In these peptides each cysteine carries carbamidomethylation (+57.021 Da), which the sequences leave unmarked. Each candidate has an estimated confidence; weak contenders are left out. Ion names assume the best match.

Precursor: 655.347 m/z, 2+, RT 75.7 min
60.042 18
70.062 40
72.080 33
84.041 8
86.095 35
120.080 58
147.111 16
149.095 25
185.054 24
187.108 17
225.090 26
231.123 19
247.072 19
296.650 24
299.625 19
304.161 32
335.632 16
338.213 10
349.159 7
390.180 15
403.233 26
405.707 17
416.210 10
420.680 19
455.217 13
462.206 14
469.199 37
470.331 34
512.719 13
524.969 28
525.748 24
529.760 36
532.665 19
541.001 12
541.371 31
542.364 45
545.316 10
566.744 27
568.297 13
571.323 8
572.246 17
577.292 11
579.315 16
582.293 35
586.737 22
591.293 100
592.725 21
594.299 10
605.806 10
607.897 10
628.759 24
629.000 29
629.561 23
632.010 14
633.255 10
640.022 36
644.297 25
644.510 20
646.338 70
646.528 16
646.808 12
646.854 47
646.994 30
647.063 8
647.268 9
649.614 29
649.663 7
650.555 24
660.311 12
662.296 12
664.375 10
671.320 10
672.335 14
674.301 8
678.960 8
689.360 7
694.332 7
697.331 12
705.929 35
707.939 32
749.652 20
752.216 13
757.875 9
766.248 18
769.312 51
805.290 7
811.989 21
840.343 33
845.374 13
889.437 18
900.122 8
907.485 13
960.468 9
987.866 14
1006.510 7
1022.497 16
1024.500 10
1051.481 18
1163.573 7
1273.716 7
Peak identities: 147.111 (y1 +K), 470.331 (y4 +PLI), 541.371 (y5 +A), 694.332 (y6 +D[Cation:Ca]), 1006.510 (y10), 577.292 (y11^2 +F), 605.806 (y12^2 +G), 304.161 (b3 +VGF), 403.233 (b4 +V), 769.312 (b8), 840.343 (b9 +A), 1163.573 (b12 +PLI), 889.437 (y9-H2O), 568.297 (y11-H2O^2), 646.338 (precursor-H2O^2), 70.062 (immonium P), 72.080 (immonium V), 86.095 (immonium L/I), 120.080 (immonium F)
First choice: VGFVGGVDAPLIK plus a calcium ion in place of two protons (+37.947 Da), site not determined, fairly confident, 90%
Taxon: Haloferax mediterranei
Observed mass: 1308.679 Da

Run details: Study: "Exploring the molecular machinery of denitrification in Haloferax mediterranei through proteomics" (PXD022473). The sample is from Haloferax mediterranei ATCC 33500. Sample details: strain: R-4 (ATCC 33500); material: membrane fraction (detergent micelles); genotype: wild type; treatment: anaerobic with 50 mM nitrate (denitrifying); time: 6 days anaerobic incubation; medium: 20% salt water with 0.5% yeast extract; extract: Triton X-100 solubilised membrane proteins; method: reversed-phase peptide LC, positive ESI QTOF, Auto MS/MS. The digesting enzyme was trypsin. Fragmentation = CID.